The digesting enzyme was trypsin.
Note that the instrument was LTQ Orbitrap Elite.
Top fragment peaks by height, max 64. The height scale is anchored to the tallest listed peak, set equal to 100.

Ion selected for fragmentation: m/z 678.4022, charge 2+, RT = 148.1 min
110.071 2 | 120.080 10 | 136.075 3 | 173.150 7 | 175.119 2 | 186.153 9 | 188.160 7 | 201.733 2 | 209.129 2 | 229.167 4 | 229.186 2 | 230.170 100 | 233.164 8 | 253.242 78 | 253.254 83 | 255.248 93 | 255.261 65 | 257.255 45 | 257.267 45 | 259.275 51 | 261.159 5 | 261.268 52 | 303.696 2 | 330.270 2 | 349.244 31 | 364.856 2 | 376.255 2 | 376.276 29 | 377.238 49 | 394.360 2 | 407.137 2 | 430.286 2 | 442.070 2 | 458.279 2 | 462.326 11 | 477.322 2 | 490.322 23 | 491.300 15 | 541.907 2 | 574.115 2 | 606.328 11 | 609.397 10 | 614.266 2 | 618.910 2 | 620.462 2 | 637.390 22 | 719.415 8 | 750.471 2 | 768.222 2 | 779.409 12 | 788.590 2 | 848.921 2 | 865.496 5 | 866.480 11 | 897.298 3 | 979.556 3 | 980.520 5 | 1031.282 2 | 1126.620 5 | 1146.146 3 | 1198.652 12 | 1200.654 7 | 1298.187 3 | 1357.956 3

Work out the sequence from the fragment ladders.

Neutral mass 1354.790 Da (precursor m/z 678.4022, 2+).

Reading the y ions from the C-terminus, with water plus a proton (19.018) as the start:
y1 376.276: +357.258 = K(+229.16)
y2 491.300: +115.024 = D
y3 606.328: +115.028 = D
y4 719.415: +113.087 = L/I
y5 866.480: +147.065 = F
y6 979.556: +113.076 = L/I
Delta mass, final y ion to intact peptide (MH+): 376.24 = F with the terminal +229.16

b ions: N-terminus first, starting mass one proton (1.007):
b1 377.238: +376.231 = F with the terminal +229.16
b2 490.322: +113.084 = L/I
b3 637.390: +147.068 = F
b4 750.471: +113.081 = L/I
b5 865.496: +115.025 = D
b6 980.520: +115.024 = D
Subtract the last b ion from the whole peptide (MH+, less water): 357.27 = K(+229.16)

The spectrum is assigned to (+229.16)-FIFIDDK(+229.16), calculated mass 1354.790 Da. The mass differences alone cannot distinguish L from I.

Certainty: very strong, 99%
Assignments:
- 120.080: immonium F
- 230.170: whole tag
- 349.244: a1
- 376.276: y1
- 377.238: b1
- 462.326: a2
- 490.322: b2
- 491.300: y2
- 606.328: y3
- 609.397: a3
- 637.390: b3
- 719.415: y4
- 750.471: b4
- 865.496: b5
- 866.480: y5
- 979.556: y6
- 980.520: b6